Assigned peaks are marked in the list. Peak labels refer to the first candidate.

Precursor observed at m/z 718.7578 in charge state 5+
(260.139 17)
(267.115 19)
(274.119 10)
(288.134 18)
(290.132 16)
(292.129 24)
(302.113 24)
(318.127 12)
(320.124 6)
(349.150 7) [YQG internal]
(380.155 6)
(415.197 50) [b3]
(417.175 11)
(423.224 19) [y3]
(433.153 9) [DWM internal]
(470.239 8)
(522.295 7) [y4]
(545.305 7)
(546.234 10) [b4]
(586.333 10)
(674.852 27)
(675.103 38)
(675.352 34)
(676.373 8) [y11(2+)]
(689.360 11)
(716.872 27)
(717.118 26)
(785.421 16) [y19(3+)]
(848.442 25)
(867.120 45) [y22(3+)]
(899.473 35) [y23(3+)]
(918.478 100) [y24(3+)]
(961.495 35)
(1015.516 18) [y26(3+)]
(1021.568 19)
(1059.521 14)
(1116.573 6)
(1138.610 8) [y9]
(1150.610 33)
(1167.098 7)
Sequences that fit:
  LDWMYQGPGGMVNRDEYLLGRPIDKYVFEK 0.90
Chemical formula: C164H245N41O46S2
Theoretical neutral mass: 3588.7534 Da
Intensity explained: 40%
Cleavages seen: 10 of 29
Species: Mus musculus
Neutral mass: 3588.753 Da
Order not shown by the fragments: L1-W3, Y5-Q6, G9-M11, V12-L19, G20-R21, P22-Y26, F28-K30
Likely co-fragmented peptide: TWELSLYELQR, 2+, precursor 719.37. Ions: b2 288.134, b3 417.175, y4 545.305, y8 1021.568, y9 1150.610

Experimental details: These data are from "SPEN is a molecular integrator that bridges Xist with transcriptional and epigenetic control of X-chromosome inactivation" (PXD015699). Material from Mus musculus was analysed. Sample details: material: nuclear extract; extract: GFP-trap immunoprecipitate. The proteins had been digested by trypsin. Instrument = Q Exactive HF-X; fragmentation = HCD.